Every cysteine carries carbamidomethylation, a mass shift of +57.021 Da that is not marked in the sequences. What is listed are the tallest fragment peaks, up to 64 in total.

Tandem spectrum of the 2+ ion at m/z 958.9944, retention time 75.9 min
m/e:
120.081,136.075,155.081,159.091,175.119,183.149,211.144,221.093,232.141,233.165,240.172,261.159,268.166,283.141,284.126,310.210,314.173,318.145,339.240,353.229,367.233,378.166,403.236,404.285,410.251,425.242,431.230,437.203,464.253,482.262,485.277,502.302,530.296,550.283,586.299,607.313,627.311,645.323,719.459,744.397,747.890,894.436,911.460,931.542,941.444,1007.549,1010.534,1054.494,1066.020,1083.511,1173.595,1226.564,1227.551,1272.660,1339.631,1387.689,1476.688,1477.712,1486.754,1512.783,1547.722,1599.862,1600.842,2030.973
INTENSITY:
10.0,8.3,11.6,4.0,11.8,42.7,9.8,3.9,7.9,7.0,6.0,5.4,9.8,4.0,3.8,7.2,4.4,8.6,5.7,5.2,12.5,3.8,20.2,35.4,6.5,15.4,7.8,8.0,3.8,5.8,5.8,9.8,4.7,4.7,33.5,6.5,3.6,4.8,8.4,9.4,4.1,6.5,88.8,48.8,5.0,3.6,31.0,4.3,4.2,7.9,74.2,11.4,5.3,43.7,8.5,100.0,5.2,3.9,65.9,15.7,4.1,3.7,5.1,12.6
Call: YGPIVDVYVPLDFYTR - 0.99
Monoisotopic mass: 1915.9720 Da
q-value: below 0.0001
Precursor neutral mass: 1915.974 Da
Assigned peaks:
120.081: imm F
136.075: imm Y
155.081: int. GP
175.119: y1
183.149: int. PI-CO
211.144: int. PI
221.093: b2
268.166: int. GPI
310.210: int. PIV
314.173: int. VDV
318.145: b3
367.233: int. GPIV
378.166: int. DVY
403.236: a4
425.242: int. PIVD
431.230: b4
502.302: a5
530.296: b5
586.299: y4
627.311: b6-H2O
645.323: b6
744.397: b7
894.436: y7-NH3
911.460: y7
1010.534: y8
1173.595: y9
1272.660: y10
1387.689: y11
1486.754: y12
1599.862: y13

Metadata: The sample is from Homo sapiens. Sample conditions: material: laser-microdissected glomeruli (FFPE kidney biopsy). The digest was prepared with trypsin.